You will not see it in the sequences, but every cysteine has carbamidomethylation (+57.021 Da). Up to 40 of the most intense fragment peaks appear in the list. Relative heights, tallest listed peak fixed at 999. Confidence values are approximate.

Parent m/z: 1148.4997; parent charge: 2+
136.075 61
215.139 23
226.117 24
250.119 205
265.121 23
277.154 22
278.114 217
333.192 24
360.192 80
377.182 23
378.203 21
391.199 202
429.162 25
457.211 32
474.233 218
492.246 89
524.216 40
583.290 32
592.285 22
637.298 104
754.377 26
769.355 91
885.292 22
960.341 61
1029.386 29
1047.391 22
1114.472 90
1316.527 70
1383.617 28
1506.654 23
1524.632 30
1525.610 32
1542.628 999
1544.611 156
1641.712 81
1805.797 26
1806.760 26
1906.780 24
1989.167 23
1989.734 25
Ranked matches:
1. NYLTYVPESDSEEGESYWK, 99%
Chemical formula: C103H142N22O38
Calculated mass: 2294.9855 Da
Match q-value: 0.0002
From protein: Uncharacterized protein LOC113494676 isoform X1 (LOC113494676, A0A7E5VKP1)
Position in protein: 727-745
Taxon: Trichoplusia ni
Order not fixed by the main ion series: N1-Y2, P7-E8, S9-D10, S11-E13, G14-E15, S16-Y17, W18-K19
Ion assignments: imm Y at 136.075, int LT at 215.139, a2 at 250.119, int TY at 265.121, int YL at 277.154, b2 at 278.114, y2 at 333.192, int YVP at 360.192, int YLT at 378.203, b3 at 391.199, int PESD at 429.162, b4-H2O at 474.233, b4 at 492.246, y4 at 583.290, b5-H2O at 637.298, b6 at 754.377, y6 at 769.355, y9 at 1114.472, y11 at 1316.527, y13-H2O at 1524.632, y13-NH3 at 1525.610, y13 at 1542.628, y14 at 1641.712

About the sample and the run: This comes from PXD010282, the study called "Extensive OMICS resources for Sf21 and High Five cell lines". The study's record names Spodoptera frugiperda and Trichoplusia ni. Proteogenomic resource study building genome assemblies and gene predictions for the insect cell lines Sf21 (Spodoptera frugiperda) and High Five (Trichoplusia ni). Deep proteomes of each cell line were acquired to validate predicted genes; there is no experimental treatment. Protease: trypsin. Note that fragments of known charge are reported as if singly charged.